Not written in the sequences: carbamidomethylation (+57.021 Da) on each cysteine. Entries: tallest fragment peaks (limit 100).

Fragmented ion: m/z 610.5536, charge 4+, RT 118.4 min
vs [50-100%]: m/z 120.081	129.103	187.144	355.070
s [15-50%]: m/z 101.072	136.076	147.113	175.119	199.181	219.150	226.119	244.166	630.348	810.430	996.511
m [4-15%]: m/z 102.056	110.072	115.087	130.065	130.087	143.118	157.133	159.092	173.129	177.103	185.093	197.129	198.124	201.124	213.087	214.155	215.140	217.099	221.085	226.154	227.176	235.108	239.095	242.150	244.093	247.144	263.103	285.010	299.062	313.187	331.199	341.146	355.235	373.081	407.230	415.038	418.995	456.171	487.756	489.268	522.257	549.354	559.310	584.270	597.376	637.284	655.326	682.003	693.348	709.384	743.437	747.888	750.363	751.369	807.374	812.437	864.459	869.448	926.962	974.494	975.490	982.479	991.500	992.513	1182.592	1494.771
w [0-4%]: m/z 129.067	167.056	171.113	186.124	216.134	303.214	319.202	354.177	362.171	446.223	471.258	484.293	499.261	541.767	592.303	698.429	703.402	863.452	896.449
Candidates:
  VFDPQN[Deamidated]DKPSKWWTCFVKR: 0.95
Mods: deamidation on N6
Formula: C113H163N29O30S
Explained intensity: 35%
Neutral mass: 2438.185 Da
Interpreted peaks:
y1	175.119
y2	303.214
y4	549.354
y5	709.384
y6	810.430
y7	996.511
y8	1182.592
y11	1494.771
y11^2	747.888
y13^2	869.448
y14^2	926.962
y16^3	693.348
b2	247.144
b3	362.171
y15-NH3^2	982.479
a2	219.150
internal KPS	313.187
internal DPQ	341.146
internal DPQN[Deamidated]	456.171
internal PQN[Deamidated]DK	584.270
immonium Q	101.072
immonium F	120.081
immonium W	159.092

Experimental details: The sample comes from Homo sapiens. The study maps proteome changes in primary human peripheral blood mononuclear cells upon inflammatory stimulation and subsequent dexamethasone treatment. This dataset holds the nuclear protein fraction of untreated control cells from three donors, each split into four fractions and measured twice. Recorded for this sample: material: peripheral blood mononuclear cells; treatment: untreated control; extract: nuclear proteins; method: Q Exactive LC-MS/MS. Digestion was done with trypsin. Peptides were fragmented with HCD.